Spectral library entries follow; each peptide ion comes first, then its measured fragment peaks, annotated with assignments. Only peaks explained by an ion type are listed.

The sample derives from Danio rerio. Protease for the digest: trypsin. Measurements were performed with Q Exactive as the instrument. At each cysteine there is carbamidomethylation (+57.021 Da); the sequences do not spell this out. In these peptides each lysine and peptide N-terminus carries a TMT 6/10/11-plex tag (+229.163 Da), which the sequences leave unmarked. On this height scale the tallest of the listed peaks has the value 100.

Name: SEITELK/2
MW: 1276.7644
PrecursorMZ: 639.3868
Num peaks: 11
230.170 100 intact tag
317.203 8 b(1)
376.276 34 y(1)
418.250 4 a(2)
446.245 21 b(2)
489.360 10 y(2)
559.330 11 b(3)
660.378 4 b(4)
719.452 4 y(4)
789.421 12 b(5)
902.499 4 b(6)
Match confidence: confident, 98%

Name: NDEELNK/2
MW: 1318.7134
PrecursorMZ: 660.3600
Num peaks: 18
230.170 100 intact tag
316.219 4 a(1)
344.213 15 b(1)
376.276 29 y(1)
459.240 43 b(2)
473.294 3 y(2)-NH3
490.318 21 y(2)
560.288 11 a(3)
588.283 14 b(3)
603.404 17 y(3)
689.330 17 a(4)
717.325 31 b(4)
732.445 7 y(4)
802.412 3 a(5)
830.402 13 b(5)
861.485 12 y(5)
944.453 11 b(6)
976.513 3 y(6)
Match confidence: confident, 99%

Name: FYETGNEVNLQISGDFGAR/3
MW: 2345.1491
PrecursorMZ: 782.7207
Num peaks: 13
102.056 28 E immonium
120.081 30 F immonium
230.171 40 intact tag
450.246 100 y(4)
540.304 25 b(2)
669.346 82 b(3)
709.329 34 y(7)
770.390 41 b(4)
822.412 33 y(8)
827.408 28 b(5)
941.464 28 b(6)
1042.508 41 a(7)
1070.497 95 b(7)
Match confidence: confident, 99%

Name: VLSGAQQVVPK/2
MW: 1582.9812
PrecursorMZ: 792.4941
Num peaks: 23
101.072 6 Q immonium
216.098 2 internal SGA
230.170 65 intact tag
257.124 4 internal QQ
301.244 17 a(1)
329.239 34 b(1)
344.156 2 internal SGAQ
376.276 19 y(1)
442.323 19 b(2)
473.329 100 y(2)
529.355 10 b(3)
554.388 2 y(3)-H2O
572.397 10 y(3)
586.377 16 b(4)
629.418 9 a(5)
657.413 17 b(5)
671.465 2 y(4)
785.472 20 b(6)
885.536 6 a(7)
913.531 28 b(7)
984.604 2 a(8)
1012.599 20 b(8)
1111.666 7 b(9)
Match confidence: confident, 99%

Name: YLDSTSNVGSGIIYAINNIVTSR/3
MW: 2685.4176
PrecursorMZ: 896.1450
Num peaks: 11
175.119 52 y(1)
621.347 57 b(3)
708.377 30 b(4)
803.440 57 y(7)
809.425 50 b(5)
916.523 53 y(8)
987.560 30 y(9)
1010.504 100 b(7)
1150.620 61 y(10)
1263.707 63 y(11)
1310.646 23 b(11)
Match confidence: confident, 99%